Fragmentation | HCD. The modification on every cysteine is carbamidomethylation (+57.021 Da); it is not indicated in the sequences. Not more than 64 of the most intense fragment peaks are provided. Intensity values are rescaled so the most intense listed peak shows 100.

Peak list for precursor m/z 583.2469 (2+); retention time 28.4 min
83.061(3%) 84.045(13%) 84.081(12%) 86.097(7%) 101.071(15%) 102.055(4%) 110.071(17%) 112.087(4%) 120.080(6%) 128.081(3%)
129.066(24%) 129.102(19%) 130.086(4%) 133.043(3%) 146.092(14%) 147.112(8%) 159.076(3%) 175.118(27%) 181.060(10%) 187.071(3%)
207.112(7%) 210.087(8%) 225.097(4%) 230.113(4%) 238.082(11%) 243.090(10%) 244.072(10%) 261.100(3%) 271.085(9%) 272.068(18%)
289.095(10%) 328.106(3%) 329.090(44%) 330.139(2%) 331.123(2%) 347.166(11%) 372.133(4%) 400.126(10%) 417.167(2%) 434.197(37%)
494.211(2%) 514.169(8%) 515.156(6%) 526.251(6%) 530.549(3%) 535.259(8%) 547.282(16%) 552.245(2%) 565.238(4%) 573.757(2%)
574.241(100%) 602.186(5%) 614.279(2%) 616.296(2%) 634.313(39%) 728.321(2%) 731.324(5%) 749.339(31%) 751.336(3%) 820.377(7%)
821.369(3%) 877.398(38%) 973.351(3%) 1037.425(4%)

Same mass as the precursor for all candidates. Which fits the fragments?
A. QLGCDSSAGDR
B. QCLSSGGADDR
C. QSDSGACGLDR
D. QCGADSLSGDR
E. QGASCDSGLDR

D, i.e. QCGADSLSGDR. The matched b and y ions number 3 for A, 4 for B, 3 for C, 10 for D and 3 for E.

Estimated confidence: 99%
Peak annotations:
84.045 immonium Q-NH3
86.097 immonium L/I
101.071 a1
112.087 immonium R-NH3
129.066 internal GA
133.043 immonium C(cam)
159.076 internal AD-CO
175.118 y1
187.071 internal AD
261.100 a2
271.085 b2-H2O
272.068 b2-NH3
289.095 b2
328.106 b3-H2O
329.090 b3-NH3
330.139 y3-NH3
331.123 internal GADS
347.166 y3
400.126 b4-NH3
417.167 y4-NH3
434.197 y4
514.169 b5-H2O
515.156 b5-NH3
547.282 y5
574.241 precursor-H2O++
602.186 b6-NH3
616.296 y6-H2O
634.313 y6
731.324 y7-H2O
749.339 y7
820.377 y8
877.398 y9
1037.425 y10